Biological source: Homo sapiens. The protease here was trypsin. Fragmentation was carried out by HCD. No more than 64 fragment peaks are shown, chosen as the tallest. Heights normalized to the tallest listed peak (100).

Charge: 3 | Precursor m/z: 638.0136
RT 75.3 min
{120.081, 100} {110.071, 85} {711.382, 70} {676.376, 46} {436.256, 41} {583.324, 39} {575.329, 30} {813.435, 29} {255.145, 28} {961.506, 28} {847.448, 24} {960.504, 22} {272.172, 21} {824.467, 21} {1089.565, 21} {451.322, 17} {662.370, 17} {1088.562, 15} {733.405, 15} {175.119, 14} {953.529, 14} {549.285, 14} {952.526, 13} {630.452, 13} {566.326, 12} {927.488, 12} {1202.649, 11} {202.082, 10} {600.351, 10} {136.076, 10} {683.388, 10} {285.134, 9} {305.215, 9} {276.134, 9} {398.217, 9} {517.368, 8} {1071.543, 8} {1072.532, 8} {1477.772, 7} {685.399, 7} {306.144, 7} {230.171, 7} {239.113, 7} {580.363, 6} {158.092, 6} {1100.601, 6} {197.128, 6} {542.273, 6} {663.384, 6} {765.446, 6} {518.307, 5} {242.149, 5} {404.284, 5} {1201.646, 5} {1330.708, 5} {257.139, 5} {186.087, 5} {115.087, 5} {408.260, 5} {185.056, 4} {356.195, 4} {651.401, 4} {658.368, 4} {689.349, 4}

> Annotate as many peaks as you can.
110.071: H immonium, 120.081: F immonium, 158.092: y1-NH3, 175.119: y1, 197.128: internal-VP, 239.113: internal-HT, 242.149: internal-QI, 255.145: y2-NH3, 257.139: internal-FH-CO, 272.172: y2, 276.134: internal-FQ, 285.134: internal-FH, 305.215: cleaved tag, 306.144: internal-TGF, 398.217: y7-H2O^2, 408.260: a1, 436.256: b1, 518.307: y4, 575.329: y5, 583.324: b2, 658.368: y6-H2O, 676.376: y6, 683.388: a3, 689.349: b9-NH3^2, 711.382: b3, 813.435: y7, 824.467: b4, 952.526: b5, 953.529: b5 13C, 960.504: y8, 1071.543: y9-NH3, 1088.562: y9, 1089.565: y9 13C, 1201.646: y10

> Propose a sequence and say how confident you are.
[TMTpro]-MFQIQFHTGFVPR
Match probability: 0.99

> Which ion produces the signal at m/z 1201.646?
At m/z 1201.646 the ion is y10, which denotes the last 10 residues (IQFHTGFVPR), charge 1+.

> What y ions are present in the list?
y1, y2, y4, y5, y6, y7, y8, y9 and y10.

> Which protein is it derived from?
Cyclin-G-associated kinase (GAK, O14976), residues 664 to 676.

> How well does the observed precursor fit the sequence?
The deviation from the calculated m/z of 638.0123 is +2.1 ppm.